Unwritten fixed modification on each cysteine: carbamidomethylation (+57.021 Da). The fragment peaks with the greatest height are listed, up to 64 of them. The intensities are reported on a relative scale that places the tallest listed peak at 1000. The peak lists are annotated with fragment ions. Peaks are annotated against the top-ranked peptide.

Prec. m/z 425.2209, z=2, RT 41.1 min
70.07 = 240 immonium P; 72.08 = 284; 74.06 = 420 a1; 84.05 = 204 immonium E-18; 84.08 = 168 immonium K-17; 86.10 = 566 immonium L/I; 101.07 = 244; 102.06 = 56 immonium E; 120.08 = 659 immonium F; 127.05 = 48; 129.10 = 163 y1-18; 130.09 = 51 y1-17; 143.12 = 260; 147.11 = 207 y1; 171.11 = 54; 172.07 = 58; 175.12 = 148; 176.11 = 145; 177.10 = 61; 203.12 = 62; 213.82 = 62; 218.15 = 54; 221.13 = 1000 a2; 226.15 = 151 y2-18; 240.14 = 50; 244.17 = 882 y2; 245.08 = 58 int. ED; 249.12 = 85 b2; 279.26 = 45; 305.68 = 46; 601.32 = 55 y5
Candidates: {"TFEDLPK": "high"}
Matched intensity: 75%
Bonds covered: 3 of 6
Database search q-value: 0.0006
Neutral mass: 848.427 Da
Order not fixed by the main ion series: T1-F2, E3-L5

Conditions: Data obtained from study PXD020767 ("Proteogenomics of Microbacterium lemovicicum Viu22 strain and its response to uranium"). Species: Microbacterium sp. LEw-1055. Experimental condition: strain: Viu22. Proteolytic enzyme: trypsin. Spectra from Q Exactive HF.